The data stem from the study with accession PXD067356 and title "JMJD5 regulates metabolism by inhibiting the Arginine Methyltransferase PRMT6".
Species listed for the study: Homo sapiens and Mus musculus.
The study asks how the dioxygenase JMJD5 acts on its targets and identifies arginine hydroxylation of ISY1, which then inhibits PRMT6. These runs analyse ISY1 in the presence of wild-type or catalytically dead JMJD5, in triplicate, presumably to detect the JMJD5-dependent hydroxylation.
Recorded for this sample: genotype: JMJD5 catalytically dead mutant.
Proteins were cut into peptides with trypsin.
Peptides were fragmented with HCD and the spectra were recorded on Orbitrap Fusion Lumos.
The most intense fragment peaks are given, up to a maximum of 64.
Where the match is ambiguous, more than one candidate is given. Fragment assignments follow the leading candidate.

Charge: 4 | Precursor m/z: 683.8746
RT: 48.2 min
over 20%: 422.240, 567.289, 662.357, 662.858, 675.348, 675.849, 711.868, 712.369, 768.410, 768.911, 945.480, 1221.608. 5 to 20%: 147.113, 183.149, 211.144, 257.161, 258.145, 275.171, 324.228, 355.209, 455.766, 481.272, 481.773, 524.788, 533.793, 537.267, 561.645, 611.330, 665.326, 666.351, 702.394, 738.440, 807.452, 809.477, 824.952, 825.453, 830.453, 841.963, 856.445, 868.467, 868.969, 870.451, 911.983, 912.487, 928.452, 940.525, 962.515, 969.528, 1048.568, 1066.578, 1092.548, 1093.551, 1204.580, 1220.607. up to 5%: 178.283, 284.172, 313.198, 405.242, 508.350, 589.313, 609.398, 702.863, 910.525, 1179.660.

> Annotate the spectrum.
- 147.113: y1
- 284.172: y2
- 355.209: y3
- 567.289: y5
- 666.351: y6
- 711.868: y13^2
- 768.410: y14^2
- 824.952: y15^2
- 868.467: y16^2
- 911.983: y17^2
- 962.515: y18^2
- 211.144: b2
- 324.228: b3
- 508.350: b5
- 609.398: b6
- 738.440: b7
- 809.477: b8
- 910.525: b9
- 702.863: y13-H2O^2
- 1066.578: b11-H2O
- 1179.660: b12-H2O
- 183.149: a2
- 712.369: y13^2 M+1
- 768.911: y14^2 M+1
- 825.453: y15^2 M+1
- 868.969: y16^2 M+1
- 912.487: y17^2 M+1

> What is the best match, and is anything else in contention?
{"PLILATEATSSLLGGMRNQIVPDAHK": "almost certain, 99%"}

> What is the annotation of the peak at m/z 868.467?
The ion y16^2 gives the peak at m/z 868.467; it corresponds to the last 16 residues (SLLGGMRNQIVPDAHK), charge 2+.